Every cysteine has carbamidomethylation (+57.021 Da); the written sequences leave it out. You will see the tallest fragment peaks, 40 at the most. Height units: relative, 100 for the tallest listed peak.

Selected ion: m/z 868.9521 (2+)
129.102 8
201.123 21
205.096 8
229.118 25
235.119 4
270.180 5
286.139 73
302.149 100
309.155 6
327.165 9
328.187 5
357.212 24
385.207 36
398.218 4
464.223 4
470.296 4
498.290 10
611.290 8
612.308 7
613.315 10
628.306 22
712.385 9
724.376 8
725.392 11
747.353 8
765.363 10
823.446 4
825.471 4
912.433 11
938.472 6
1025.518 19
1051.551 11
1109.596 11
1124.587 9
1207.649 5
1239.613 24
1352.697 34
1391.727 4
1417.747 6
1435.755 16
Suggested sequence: DLGVLDVIFHPTQPW (0.99)
Modifications: none; Chemical formula: C83H121N19O22; Monoisotopic mass: 1735.8934 Da; Precursor error: -2.1 ppm; Bonds covered: 11 of 14; Protein match: Ribosome biogenesis protein BOP1 (BOP1, Q14137); Protein positions: 718-732; Organism: Homo sapiens; Measured neutral mass: 1735.890 Da
Identified fragments: 201.123 = a2 | 205.096 = y1 | 229.118 = b2 | 235.119 = int HP | 270.180 = int LGV | 286.139 = b3 | 302.149 = y2 | 309.155 = int PTQ-H2O | 327.165 = int PTQ | 328.187 = int VLD | 357.212 = a4 | 385.207 = b4 | 398.218 = int IFH | 464.223 = int HPTQ | 470.296 = a5 | 498.290 = b5 | 613.315 = b6 | 628.306 = y5 | 712.385 = b7 | 747.353 = y6-H2O | 765.363 = y6 | 825.471 = b8 | 912.433 = y7 | 1025.518 = y8 | 1109.596 = b10 | 1124.587 = y9 | 1239.613 = y10 | 1352.697 = y11 | 1417.747 = b13-H2O | 1435.755 = b13

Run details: Sample organism: Homo sapiens. The fragments were produced by HCD.